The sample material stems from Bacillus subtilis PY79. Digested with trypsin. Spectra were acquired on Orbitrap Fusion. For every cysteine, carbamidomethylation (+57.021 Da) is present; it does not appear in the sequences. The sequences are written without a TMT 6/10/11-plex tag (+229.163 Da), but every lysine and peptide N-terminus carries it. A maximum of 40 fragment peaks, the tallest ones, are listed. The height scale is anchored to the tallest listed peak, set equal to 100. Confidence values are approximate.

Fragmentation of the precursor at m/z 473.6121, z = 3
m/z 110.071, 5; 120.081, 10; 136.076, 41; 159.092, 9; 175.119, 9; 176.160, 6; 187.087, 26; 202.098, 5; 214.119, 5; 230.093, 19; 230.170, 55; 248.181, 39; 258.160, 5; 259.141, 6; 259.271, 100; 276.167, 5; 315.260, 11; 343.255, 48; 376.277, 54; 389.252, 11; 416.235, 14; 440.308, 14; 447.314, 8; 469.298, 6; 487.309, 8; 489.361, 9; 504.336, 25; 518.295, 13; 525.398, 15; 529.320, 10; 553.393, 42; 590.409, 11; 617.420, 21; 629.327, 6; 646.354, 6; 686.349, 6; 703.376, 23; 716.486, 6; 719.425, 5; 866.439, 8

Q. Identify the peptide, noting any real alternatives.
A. LPLYGQELTR
Match confidence: 99%

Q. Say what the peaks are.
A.
136.08	immonium Y
175.12	y1
230.17	intact tag
258.16	y2-H2O
259.14	y2-NH3
276.17	y2
315.26	a1
343.26	b1
389.25	y3
440.31	b2
518.30	y4
525.40	a3
553.39	b3
629.33	y5-NH3
646.35	y5
686.35	y6-NH3
703.38	y6
866.44	y7

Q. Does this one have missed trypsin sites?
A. Zero missed sites.

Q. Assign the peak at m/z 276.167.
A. m/z 276.167 is assigned as y2, that is, the last 2 residues (TR), charge 1+.